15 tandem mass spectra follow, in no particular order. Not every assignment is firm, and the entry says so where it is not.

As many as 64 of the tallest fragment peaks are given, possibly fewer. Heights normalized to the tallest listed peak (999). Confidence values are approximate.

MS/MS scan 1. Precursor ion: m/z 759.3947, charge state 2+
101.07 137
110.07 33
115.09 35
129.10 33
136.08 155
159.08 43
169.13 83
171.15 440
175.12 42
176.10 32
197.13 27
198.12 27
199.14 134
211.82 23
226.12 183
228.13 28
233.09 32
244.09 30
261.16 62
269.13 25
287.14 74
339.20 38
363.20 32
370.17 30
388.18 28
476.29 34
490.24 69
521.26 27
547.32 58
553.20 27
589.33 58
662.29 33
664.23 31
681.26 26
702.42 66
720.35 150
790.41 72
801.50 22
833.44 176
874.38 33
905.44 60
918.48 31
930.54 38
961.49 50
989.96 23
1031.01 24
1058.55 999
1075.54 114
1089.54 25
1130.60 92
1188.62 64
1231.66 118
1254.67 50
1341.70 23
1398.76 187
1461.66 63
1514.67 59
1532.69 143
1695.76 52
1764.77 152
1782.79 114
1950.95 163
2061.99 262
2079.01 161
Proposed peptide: unknown

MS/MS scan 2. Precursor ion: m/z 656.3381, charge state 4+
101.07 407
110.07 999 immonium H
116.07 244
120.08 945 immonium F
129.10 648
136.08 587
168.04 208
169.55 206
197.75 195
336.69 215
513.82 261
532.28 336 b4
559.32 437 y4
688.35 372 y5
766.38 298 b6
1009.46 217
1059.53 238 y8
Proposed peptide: LRFDFSHFGQVTKEELEQIE(me)R
Estimated confidence: speculative
Other contenders: n/a

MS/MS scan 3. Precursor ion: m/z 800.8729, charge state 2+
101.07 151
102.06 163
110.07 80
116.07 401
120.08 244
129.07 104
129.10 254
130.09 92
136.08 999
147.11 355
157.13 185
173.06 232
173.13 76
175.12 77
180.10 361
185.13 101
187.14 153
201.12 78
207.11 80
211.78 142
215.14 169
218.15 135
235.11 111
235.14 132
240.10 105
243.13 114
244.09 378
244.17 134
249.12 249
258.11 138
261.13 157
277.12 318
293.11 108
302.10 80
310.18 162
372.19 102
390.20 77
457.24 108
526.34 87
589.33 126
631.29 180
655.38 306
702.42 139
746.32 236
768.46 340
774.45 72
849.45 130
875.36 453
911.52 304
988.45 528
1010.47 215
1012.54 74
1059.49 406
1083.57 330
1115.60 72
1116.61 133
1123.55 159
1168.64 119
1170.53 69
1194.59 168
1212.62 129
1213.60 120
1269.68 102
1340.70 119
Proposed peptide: unassigned

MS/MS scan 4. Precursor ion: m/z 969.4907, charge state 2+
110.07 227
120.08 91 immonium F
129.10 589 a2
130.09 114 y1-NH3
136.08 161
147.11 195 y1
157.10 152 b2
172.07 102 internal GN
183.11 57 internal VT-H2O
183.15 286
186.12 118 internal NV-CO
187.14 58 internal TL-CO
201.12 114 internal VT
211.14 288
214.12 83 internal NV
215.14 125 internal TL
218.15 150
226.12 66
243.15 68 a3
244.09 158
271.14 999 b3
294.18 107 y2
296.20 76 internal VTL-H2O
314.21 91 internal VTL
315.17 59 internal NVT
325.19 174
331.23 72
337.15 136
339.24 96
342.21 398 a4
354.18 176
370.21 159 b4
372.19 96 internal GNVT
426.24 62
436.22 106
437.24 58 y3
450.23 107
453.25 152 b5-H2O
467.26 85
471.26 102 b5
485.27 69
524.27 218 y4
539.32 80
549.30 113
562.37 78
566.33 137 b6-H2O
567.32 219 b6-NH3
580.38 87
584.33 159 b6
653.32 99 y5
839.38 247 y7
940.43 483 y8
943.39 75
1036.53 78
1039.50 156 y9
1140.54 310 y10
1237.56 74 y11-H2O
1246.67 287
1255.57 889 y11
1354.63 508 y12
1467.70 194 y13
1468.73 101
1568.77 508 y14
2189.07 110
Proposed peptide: VGNVTLVDTVTGEESE(me)FK
Estimated confidence: good
Other contenders: n/a
Elemental formula: C84H136N20O32 | Calculated monoisotopic mass: 1936.9630 Da | Mass error: +2.0 ppm | Backbone bonds with an ion: 15 of 17

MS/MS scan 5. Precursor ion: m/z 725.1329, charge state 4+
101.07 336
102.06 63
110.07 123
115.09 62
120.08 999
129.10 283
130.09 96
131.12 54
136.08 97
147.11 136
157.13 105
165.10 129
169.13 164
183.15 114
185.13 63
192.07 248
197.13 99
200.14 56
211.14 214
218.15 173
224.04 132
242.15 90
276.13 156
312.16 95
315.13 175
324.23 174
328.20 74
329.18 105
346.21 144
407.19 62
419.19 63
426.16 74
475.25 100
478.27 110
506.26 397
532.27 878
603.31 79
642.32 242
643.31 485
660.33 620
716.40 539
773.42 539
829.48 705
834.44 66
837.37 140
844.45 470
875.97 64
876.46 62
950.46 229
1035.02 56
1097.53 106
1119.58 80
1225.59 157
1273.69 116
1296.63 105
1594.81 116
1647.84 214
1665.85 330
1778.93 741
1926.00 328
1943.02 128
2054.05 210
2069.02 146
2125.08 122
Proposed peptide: no confident match

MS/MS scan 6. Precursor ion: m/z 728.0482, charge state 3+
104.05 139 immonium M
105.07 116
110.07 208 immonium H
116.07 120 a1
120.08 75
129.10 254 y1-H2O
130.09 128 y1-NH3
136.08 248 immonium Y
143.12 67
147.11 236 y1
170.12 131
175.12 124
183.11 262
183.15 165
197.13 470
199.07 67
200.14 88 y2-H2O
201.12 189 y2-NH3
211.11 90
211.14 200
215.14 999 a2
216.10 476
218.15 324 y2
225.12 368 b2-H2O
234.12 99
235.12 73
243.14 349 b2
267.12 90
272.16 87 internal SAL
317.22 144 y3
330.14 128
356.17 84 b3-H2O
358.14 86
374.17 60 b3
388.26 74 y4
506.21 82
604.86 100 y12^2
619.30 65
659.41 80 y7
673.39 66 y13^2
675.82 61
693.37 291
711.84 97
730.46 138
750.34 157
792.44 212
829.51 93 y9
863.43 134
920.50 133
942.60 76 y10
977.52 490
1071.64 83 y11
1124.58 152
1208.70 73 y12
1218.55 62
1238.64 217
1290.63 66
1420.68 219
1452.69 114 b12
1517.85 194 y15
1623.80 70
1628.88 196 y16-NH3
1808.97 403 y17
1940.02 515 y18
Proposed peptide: E(me)VMYQTAHHELVASALAVAK
Estimated confidence: good
Other contenders: n/a
Elemental formula: C97H156N26O29S | Calculated monoisotopic mass: 2181.1252 Da | Mass error: -1.1 ppm | Backbone bonds with an ion: 14 of 19

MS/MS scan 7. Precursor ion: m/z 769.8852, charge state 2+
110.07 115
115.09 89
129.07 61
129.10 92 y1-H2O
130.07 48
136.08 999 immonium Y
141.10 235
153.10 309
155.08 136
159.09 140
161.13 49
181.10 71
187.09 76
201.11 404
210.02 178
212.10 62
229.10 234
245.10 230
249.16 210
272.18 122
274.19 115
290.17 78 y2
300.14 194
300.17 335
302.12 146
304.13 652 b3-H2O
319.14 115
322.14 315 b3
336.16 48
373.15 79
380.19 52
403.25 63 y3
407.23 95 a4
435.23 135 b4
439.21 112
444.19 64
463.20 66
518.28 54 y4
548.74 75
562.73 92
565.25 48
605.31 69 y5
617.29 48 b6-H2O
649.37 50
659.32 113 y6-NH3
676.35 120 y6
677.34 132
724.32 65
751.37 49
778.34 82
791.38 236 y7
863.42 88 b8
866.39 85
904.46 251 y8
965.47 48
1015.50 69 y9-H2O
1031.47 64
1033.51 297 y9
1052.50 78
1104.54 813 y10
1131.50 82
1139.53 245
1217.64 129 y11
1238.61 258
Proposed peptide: ASYIAELDASDIE(me)K
Estimated confidence: good
Other contenders: n/a
Elemental formula: C67H107N15O26 | Calculated monoisotopic mass: 1537.7512 Da | Mass error: +3.0 ppm | Backbone bonds with an ion: 10 of 13

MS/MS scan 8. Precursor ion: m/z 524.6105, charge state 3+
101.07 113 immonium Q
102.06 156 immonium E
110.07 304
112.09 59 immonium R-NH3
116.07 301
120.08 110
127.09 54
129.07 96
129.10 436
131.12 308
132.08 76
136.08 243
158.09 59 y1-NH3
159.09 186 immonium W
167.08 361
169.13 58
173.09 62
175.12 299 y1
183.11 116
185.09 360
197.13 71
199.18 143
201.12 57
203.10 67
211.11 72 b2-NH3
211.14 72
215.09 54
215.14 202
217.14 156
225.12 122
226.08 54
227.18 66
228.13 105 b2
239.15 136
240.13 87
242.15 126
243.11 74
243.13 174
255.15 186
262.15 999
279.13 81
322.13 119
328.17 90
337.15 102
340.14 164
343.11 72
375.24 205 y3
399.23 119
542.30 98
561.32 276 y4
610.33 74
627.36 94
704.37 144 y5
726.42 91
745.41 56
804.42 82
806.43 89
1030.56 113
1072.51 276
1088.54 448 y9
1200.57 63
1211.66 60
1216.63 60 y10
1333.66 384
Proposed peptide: LNQKPSAEE(me)WSIR
Estimated confidence: good
Other contenders: n/a
Elemental formula: C69H110N20O22 | Calculated monoisotopic mass: 1570.8104 Da | Mass error: -0.4 ppm | Backbone bonds with an ion: 7 of 12

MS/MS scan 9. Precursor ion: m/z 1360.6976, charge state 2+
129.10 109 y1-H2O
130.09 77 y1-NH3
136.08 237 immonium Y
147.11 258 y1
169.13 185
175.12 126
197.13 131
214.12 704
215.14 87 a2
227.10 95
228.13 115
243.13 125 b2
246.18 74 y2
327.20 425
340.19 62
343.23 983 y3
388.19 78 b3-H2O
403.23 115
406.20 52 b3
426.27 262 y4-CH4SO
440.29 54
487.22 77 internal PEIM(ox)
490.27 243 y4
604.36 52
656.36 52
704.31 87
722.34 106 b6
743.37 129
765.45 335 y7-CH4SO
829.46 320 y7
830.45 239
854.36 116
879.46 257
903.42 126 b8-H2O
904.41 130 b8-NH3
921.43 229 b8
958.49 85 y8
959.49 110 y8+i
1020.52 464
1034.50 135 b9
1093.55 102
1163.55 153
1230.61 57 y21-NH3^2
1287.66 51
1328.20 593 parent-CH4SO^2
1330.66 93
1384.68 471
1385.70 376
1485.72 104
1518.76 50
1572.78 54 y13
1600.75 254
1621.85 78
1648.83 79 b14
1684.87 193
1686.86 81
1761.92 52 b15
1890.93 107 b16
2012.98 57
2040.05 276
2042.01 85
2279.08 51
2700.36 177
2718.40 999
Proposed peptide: ELYSQTQAILN(deam)KEEIEPEIM(ox)PVK at M+1
Estimated confidence: good
Other contenders: n/a
Elemental formula: C120H195N27O42S | Calculated monoisotopic mass: 2718.3674 Da | Backbone bonds with an ion: 13 of 22

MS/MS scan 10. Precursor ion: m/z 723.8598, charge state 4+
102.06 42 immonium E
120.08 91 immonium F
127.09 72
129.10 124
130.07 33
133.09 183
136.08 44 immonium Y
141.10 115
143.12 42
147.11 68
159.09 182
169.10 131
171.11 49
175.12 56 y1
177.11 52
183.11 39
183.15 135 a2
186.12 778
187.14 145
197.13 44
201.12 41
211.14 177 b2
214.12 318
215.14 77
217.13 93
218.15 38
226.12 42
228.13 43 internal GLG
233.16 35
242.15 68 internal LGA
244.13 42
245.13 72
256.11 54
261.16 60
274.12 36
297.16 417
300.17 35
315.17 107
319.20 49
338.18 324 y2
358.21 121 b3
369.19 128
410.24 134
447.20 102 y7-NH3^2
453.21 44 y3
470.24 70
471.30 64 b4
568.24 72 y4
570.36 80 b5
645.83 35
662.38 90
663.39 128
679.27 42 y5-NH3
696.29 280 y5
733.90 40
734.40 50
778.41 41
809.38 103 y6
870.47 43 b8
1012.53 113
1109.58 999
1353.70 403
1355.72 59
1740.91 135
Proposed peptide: PLFIVENGLGAVDKVEEDGTIQDDYR
Estimated confidence: good
Other contenders: n/a
Elemental formula: C127H198N32O45 | Calculated monoisotopic mass: 2891.4189 Da | Mass error: -3.0 ppm | Backbone bonds with an ion: 11 of 25

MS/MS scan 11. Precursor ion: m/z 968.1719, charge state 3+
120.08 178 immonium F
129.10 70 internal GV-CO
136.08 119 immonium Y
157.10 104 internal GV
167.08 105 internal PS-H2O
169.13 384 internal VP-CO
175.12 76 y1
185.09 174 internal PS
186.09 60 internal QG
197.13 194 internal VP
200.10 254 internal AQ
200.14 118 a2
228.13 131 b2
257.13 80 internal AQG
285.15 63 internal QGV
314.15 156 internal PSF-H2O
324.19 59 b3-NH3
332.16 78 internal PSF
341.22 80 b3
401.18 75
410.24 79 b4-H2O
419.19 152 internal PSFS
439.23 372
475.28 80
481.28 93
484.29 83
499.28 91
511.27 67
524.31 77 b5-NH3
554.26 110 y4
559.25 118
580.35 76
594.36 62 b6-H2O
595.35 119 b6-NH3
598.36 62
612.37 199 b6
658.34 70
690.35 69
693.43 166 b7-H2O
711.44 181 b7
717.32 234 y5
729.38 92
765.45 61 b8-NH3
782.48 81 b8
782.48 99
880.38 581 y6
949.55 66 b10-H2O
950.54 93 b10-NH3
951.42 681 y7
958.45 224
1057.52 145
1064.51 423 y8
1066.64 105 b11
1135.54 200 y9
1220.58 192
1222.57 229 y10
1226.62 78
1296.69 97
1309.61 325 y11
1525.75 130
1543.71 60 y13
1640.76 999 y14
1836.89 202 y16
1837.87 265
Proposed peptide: QVISLAVAQGVPVPSFSSALAYYD(me)SYR
Estimated confidence: tentative
Other contenders: QVISLAVAQGVPVPSFSSALAYYDSYR(me) [speculative]
Positional isomers that this scan does not fully resolve.

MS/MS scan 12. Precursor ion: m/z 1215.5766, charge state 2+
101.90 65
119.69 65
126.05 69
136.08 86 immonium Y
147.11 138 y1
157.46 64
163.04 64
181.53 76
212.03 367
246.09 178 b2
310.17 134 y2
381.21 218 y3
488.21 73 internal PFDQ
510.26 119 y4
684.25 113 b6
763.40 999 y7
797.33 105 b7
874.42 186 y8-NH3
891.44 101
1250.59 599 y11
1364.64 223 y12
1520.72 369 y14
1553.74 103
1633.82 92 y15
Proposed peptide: C[+71.0371]AMSGYLLGVNPFDQPGVEAYK
Estimated confidence: good
Other contenders: n/a

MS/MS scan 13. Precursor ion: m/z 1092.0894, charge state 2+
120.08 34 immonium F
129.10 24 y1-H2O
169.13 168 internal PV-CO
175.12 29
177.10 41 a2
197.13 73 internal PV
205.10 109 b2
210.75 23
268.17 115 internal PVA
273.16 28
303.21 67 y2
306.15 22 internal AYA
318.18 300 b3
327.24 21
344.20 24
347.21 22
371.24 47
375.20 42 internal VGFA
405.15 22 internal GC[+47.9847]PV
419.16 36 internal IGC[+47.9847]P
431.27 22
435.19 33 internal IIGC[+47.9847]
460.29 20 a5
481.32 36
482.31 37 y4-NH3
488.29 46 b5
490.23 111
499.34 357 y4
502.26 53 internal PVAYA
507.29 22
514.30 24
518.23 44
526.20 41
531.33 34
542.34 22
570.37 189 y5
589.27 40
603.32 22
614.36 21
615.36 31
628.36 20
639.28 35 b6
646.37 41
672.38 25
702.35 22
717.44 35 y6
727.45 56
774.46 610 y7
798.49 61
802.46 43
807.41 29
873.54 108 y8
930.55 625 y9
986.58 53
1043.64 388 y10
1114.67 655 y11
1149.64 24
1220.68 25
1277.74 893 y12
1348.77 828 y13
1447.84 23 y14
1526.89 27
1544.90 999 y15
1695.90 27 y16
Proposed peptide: GFIIGC[+47.9847]PVAYALGVGFAPVRK
Estimated confidence: tentative
Other contenders: n/a

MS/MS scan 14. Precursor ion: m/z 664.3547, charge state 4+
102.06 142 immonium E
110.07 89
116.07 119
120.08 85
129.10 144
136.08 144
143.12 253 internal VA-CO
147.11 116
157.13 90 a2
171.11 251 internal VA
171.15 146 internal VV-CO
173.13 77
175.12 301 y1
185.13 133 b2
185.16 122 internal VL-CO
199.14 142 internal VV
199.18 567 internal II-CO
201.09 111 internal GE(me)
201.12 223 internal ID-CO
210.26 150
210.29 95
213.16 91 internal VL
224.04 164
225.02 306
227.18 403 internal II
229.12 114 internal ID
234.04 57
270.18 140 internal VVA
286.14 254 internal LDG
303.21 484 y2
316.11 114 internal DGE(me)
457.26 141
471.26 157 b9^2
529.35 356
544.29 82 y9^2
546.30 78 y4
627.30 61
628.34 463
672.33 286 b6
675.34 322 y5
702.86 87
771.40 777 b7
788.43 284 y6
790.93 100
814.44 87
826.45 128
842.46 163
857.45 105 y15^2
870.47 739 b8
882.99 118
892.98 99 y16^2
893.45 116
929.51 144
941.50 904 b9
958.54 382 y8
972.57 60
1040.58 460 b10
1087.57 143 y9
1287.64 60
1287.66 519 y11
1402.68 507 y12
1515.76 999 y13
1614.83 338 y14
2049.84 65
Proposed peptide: AIDRSEVVAVVLDGE(me)EGIIEQDKR
Estimated confidence: fair
Other contenders: AIDRSEVVAVVLD(me)GEEGIIEQDKR [speculative]
Positional isomers that this scan does not fully resolve.

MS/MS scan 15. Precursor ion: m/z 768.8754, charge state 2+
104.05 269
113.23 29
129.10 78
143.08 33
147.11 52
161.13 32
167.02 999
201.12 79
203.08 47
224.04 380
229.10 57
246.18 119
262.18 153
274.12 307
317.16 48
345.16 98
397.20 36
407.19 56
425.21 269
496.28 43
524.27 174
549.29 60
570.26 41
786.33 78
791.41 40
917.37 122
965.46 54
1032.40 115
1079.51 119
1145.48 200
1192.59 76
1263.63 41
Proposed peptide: no reliable match

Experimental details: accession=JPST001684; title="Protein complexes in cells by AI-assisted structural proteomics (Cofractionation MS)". The analysed material came from Bacillus subtilis subsp. subtilis str. 168. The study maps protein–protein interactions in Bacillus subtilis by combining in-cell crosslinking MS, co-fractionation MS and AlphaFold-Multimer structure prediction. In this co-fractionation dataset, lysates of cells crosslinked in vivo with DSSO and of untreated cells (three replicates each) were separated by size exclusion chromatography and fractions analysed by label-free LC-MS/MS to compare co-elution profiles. The enzyme used for digestion was trypsin. Acquired on Q Exactive.